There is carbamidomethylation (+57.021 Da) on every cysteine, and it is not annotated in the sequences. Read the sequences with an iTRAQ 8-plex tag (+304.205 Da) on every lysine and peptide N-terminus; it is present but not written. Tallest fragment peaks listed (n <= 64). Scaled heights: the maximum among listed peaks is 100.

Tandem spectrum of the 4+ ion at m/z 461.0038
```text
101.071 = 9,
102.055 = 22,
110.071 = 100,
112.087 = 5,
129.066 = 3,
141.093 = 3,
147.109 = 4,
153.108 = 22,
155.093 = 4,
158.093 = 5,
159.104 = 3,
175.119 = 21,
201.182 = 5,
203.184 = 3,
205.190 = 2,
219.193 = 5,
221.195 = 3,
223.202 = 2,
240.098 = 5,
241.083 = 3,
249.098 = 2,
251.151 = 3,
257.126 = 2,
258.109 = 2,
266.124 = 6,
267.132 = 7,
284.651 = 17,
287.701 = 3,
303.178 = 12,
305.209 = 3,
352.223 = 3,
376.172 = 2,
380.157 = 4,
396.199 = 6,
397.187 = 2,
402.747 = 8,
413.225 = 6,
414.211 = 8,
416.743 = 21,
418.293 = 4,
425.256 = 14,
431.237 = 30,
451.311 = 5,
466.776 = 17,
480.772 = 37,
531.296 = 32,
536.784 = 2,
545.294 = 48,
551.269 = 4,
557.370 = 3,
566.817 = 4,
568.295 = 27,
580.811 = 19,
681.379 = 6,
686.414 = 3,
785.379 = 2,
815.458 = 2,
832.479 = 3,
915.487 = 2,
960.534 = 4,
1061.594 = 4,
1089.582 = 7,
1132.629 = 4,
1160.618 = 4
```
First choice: LREEQEALHQQR
How sure: confident
Modified residues: only the fixed ones
Chemical formula: C70[13C]7H129N26[15N]O25
Monoisotopic mass: 1839.9858 Da
Mass error: +0.2 ppm
Share of listed intensity explained: 73%
Backbone bonds with an ion: 11 of 11
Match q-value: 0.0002
Order not shown by the fragments: none
Marked peaks:
101.07  immonium Q
102.06  immonium E
110.07  immonium H
112.09  immonium R-NH3
158.09  y1-NH3
175.12  y1
240.10  int(EQ-H2O)
251.15  int(LH)
257.13  int(QQ)
258.11  int(EQ)
266.12  int(HQ)
284.65  y4++
287.70  b2++
303.18  y2
305.21  whole tag
352.22  b3++
413.23  y3-H2O
414.21  y3-NH3
416.74  b4++
418.29  b1
431.24  y3
480.77  b5++
536.78  b6-NH3++
545.29  b6++
551.27  y4-NH3
557.37  b2-NH3
568.30  y4
580.81  b7++
681.38  y5
686.41  b3-NH3
815.46  b4-NH3
832.48  b4
960.53  b5
1089.58  b6
1132.63  a7
1160.62  b7

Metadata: The sample derives from Capra hircus. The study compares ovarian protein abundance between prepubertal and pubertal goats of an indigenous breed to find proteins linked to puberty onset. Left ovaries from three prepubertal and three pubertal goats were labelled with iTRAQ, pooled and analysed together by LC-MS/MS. Recorded for this sample: strain: Anhui white goat; material: ovary; itraq mix: prepubertal and pubertal ovaries. The digestion used trypsin. Instrument | Q Exactive HF.